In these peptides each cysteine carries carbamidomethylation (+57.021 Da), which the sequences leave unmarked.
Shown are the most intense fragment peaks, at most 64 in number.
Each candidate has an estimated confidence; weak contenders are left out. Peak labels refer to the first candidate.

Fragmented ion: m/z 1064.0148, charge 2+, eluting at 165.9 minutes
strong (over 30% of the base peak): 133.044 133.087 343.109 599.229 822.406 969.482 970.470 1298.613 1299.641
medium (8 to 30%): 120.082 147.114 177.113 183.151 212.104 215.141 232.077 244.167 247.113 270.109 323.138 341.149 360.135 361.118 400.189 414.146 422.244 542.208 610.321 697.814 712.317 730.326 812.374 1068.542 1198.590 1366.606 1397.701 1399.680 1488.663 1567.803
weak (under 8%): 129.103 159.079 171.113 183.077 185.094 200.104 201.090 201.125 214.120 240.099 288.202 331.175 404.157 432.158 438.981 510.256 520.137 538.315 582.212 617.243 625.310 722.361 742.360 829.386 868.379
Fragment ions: y1 +K at 147.114; y3 +FQ at 422.244; y5 +ST at 610.321; y7 +PD at 822.406; y8 +F at 969.482; y9 +V at 1068.542; y11 +TE at 1298.613; y12 +V at 1397.701; y14 +GL at 1567.803; b2 +EA at 201.090; b3 +C at 361.118; b4 +A at 432.158; b6 +QG at 617.243; b7 +L at 730.326; b8 +V at 829.386; y1-H2O at 129.103; b2-H2O at 183.077; b3-H2O at 343.109; b4-H2O at 414.146; b5-H2O at 542.208; b6-H2O at 599.229; b7-H2O at 712.317; b8-NH3 at 812.374; GL internal at 171.113; AQ internal at 200.104; VT internal at 201.125; AC internal at 232.077; CAQ internal at 360.135; Imm-F at 120.082; Imm-C(cam) at 133.044
Rank 1: EACAQGLVTEVFPDSTFQK - firm
Formula: C93H143N23O32S | Error: +7.5 ppm | Intensity explained: 61% | Cleavages seen: 13 of 18 | Protein match: Enoyl-CoA delta isomerase 2 (ECI2, O75521) | Location: 310-328 | Taxon: Homo sapiens | Observed mass: 2126.015 Da | Residues the ladder does not order: E1-A2, T9-E10, P13-D14, S15-T16, F17-Q18

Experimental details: In terms of species, the sample is from Homo sapiens. Sample conditions: method: Q Exactive, LC-MS/MS. Fragment ions were generated by HCD.